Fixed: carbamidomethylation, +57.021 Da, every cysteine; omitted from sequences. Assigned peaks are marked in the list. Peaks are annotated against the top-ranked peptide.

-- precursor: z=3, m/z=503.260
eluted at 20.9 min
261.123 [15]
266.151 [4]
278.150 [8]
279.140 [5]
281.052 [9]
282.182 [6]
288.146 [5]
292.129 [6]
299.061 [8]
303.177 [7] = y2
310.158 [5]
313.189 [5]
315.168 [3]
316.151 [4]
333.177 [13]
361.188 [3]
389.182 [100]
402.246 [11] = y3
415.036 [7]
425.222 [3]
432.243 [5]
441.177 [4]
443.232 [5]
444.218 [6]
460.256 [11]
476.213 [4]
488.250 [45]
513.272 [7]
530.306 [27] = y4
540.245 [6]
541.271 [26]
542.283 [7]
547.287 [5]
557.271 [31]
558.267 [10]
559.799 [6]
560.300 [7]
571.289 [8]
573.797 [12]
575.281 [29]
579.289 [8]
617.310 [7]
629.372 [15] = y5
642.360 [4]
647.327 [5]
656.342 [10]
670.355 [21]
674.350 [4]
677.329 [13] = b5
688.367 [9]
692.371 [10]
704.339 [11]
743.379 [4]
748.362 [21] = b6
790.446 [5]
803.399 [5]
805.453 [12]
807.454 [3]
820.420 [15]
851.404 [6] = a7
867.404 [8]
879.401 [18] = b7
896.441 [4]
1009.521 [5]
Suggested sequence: ERYLDAMVQVQR, probability 99%
Share of listed intensity explained: 17%
Backbone bonds with an ion: 6 of 11
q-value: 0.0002
Protein match: histidine kinase (HNV28_06340, A0A7Y4IF64)
Residues: 169-180
Order not shown by the fragments: E1-D5, Q11-R12

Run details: In terms of species, the sample is from Myxococcus xanthus. Experimental condition: material: cells; treatment: biotin 100 µM and cephalexin 35 µg/ml; time: 4 h; medium: 1% CTT liquid medium; extract: streptavidin enrichment of biotinylated proteins, on-bead tryptic digest. The digest was prepared with trypsin. Acquisition: HCD on Orbitrap Exploris 480.